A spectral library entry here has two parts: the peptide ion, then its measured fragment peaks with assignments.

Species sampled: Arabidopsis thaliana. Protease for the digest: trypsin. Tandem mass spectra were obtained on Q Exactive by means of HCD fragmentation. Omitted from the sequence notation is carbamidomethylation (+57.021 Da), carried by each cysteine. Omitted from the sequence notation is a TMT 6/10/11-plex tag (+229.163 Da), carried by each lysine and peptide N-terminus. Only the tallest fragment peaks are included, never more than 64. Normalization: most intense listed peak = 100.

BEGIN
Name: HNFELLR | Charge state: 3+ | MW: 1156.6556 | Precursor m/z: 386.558
   ProductMz    Abundance   assignment
      120.08           52   immonium F
      156.11           10
      158.09           16       y1-NH3
      169.62            3
      170.12           94
      172.08            3
      173.15            4
      175.09            3
      175.12           68           y1
      175.16            7
      176.16           11
      184.12           37         b1^2
      188.16            4
      189.10            5
      191.09            2
      192.63            4     y3-NH3^2
      197.13            3
      199.18           12   int(LL-CO)
      200.07            5
      205.64            2
      215.14            9   int(EL-CO)
      217.10            4
      218.63            4
      227.14            5
      227.18            6      int(LL)
      228.17            2
      230.17           67    whole tag
      234.12            6
      241.14           30         b2^2
      243.13            8      int(EL)
      245.09            5
      248.18            2
      249.12            6   int(FE-CO)
      253.17            2
      271.18           25       y2-NH3
      277.12            9      int(FE)
      288.20           34           y2
      291.66            3
      292.16           73
      300.68           13
      306.16            6     b3-NH3^2
      314.67            3         b3^2
      339.23           31           a1
      356.68            5
      366.25            5
      367.23          100           b1
      379.20            3         b4^2
      384.26           12       y3-NH3
      390.20            2     int(FEL)
      401.29           60           y3
      411.27            2
      436.25            3
      453.28           12           a2
      481.27           43           b2
      512.32           24       y4-H2O
      530.33           41           y4
      540.31            5
      600.35            3           a3
      628.34            4           b3
      677.40           11           y5
      687.38            5
      712.36            4
      740.36            3       b4-NH3
      757.39            3           b4
END
ID confidence: confident

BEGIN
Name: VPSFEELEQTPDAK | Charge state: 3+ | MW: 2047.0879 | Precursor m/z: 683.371
   ProductMz    Abundance   assignment
      120.08            6   immonium F
      173.45            6
      185.09            5      int(PS)
      212.10            4  int(QT-H2O)
      213.09            9      int(PD)
      215.14            4   int(EL-CO)
      230.11            4      int(QT)
      230.17           23    whole tag
      240.10            7  int(EQ-H2O)
      241.08            3  int(EE-H2O)
      243.13            5      int(EL)
      248.18            3
      258.11            3      int(EQ)
      259.09            4      int(EE)
      301.21            3
      301.24            7           a1
      321.70            3
      329.24           24           b1
      330.20           21         y4^2
      376.27           16           y1
      380.72            3         y5^2
      395.22            6
      433.30            5
      447.31           42           y2
      453.29            7
      459.74            4
      495.31            3       b3-H2O
      513.32            9           b3
      562.34           21           y3
      567.35            6
      572.34            3
      584.83            7
      590.24            6   int(PSFEE)
      632.39            3
      642.36            4       y4-NH3
      659.39          100           y4
      661.68            3
      662.02           44
      701.37            3
      760.44           14           y5
      789.43           30           b5
      809.47            4
      816.39            6
      853.46            4
      870.49            4       y6-H2O
      871.48            7       y6-NH3
      886.50            3
      888.49            5
      890.48            9           a6
      913.96            8
      914.46           12
      917.52            6
      918.48           81           b6
      935.48            3
      945.97            3
      946.56            7
      947.05           12
      947.55           16
      999.54            3
     1003.57            3           a7
     1031.56           20           b7
     1132.61            4           a8
     1160.61           19           b8
     1288.66            4           b9
END
ID confidence: confident

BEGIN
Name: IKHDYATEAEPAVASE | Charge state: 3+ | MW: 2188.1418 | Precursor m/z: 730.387
   ProductMz    Abundance   assignment
      141.10            8   int(PA-CO)
      148.06           18           y1
      159.08            4      int(AS)
      169.10           17      int(PA)
      173.46            3
      175.12            3
      217.08            6       y2-H2O
      227.10            5      int(EP)
      230.17            9    whole tag
      235.09           27           y2
      248.18            9
      268.17            8     int(PAV)
      288.12            3       y3-H2O
      298.14            3     int(AEP)
      306.13            3           y3
      339.20            3    int(PAVA)
      376.27            3
      393.19            6
      423.92            3
      466.93            3
      467.26            3
      472.93            6
      476.80           19         b4^2
      496.61            6
      539.63            3
      539.96            5
      558.34            7         b5^2
      571.98            4
      579.86            4
      593.85           14         b6^2
      608.37            3
      615.40            5
      622.37            3
      635.37            7     b7-H2O^2
      644.38           12         b7^2
      694.90            6
      695.41            4
      699.89            7     b8-H2O^2
      708.40            5
      708.90           46         b8^2
      716.40           10
      725.06            5
      735.41            5     b9-H2O^2
      743.05            5
      743.38           11
      743.92            6
      744.42           53         b9^2
      794.94           12
      799.93            7    b10-H2O^2
      808.44           10
      808.94          100        b10^2
      857.46           20        b11^2
      878.99            4
      879.49            5
      883.97            3    b12-H2O^2
      892.47            3
      892.98           22        b12^2
      952.60            5           b4
      975.45            7
      995.53            3
     1016.53            3
     1017.03            5
     1017.55            3
     1018.53            3
END
ID confidence: confident